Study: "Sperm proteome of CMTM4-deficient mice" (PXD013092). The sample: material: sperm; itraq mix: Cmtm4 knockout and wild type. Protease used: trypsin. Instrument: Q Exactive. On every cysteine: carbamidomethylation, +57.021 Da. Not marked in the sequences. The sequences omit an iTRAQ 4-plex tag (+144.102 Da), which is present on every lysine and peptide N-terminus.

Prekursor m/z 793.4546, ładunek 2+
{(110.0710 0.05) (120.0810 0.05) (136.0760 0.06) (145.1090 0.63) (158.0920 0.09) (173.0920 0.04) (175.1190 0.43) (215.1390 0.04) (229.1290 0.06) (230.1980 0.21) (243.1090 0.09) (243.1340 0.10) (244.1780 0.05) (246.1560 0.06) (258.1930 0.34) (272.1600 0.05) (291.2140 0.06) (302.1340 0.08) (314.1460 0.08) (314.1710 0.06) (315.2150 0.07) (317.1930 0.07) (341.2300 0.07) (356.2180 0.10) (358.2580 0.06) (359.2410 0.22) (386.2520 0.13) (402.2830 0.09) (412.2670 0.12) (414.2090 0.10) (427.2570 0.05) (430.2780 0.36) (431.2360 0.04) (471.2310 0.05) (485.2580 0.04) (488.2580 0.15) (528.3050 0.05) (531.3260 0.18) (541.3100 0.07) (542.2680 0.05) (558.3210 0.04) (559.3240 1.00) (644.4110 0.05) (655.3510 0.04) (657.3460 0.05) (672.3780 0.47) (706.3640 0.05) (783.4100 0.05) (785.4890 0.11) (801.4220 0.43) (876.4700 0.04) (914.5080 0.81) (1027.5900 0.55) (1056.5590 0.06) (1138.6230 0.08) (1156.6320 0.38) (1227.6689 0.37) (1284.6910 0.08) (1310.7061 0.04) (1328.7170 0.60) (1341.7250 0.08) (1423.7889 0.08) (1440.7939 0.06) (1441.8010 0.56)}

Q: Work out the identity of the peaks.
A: b4 at 559.3240, y9 at 914.5080, tag ion at 145.1090, y13 at 1328.7170, y10 at 1027.5900, y7 at 672.3780, y1 at 175.1190, y8 at 801.4220, y11 at 1156.6320, y12 at 1227.6689, b3 at 430.2780, b1 at 258.1930, b2 at 359.2410, a1 at 230.1980, a4 at 531.3260, y5 at 488.2580, b3-H2O at 412.2670, b6 at 785.4890, EI internal at 243.1340, y4-NH3 at 414.2090, EIL internal at 356.2180, a3 at 402.2830, AGN internal at 243.1090, y1-NH3 at 158.0920, TAE internal at 302.1340, AGNA internal at 314.1460, y11-H2O at 1138.6230, y3 at 317.1930, b4-H2O at 541.3100, b2-H2O at 341.2300, y2 at 246.1560, AEI internal at 314.1710, y2-NH3 at 229.1290, y8-H2O at 783.4100, y6-NH3 at 542.2680, AEIL internal at 427.2570, y5-NH3 at 471.2310, y13-H2O at 1310.7061, EI-CO internal at 215.1390, y4 at 431.2360, y7-NH3 at 655.3510, EILE internal at 485.2580, TA internal at 173.0920

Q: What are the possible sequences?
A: LTAEILELAGNAAR
Confidence: 99%